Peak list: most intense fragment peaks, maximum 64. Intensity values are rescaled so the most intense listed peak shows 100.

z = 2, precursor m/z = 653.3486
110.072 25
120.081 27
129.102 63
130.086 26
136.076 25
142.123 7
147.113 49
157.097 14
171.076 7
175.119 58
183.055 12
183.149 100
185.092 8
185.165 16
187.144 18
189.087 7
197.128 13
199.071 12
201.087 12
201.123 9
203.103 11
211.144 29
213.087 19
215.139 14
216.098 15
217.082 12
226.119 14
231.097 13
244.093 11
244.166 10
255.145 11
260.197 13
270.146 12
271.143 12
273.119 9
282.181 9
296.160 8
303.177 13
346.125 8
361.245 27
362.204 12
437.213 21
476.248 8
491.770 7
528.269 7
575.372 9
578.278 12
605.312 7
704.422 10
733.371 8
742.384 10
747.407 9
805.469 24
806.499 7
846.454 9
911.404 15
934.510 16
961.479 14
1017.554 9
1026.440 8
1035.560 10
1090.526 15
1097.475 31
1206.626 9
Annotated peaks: 147.11 [y1 +K]; 260.20 [y2 +I]; 361.25 [y3 +T]; 575.37 [y5 +TI]; 704.42 [y6 +E]; 805.47 [y7 +T]; 934.51 [y8 +E]; 1035.56 [y9 +T]; 1206.63 [y11 +GN]; 157.10 [b2 +VG]; 271.14 [b3 +N]; 130.09 [y1-NH3]; 1017.55 [y9-H2O]; 129.10 [a2]; 273.12 [GNT internal]
Peptide matches: {"VGNTETETITIK": 0.99}
Error: +0.2 ppm
Bond coverage: 10 of 11

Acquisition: Species listed for the study: Spodoptera frugiperda and Trichoplusia ni. The sample: strain: Sf21; material: cells; extract: tryptic peptides, high pH reversed-phase prefractionated; method: MaxQuant Andromeda peak list, HCD FTMS. The peptides come from proteins digested with trypsin. Multiply charged fragments may be listed at their singly charged m/z, since the data were charge-deconvoluted.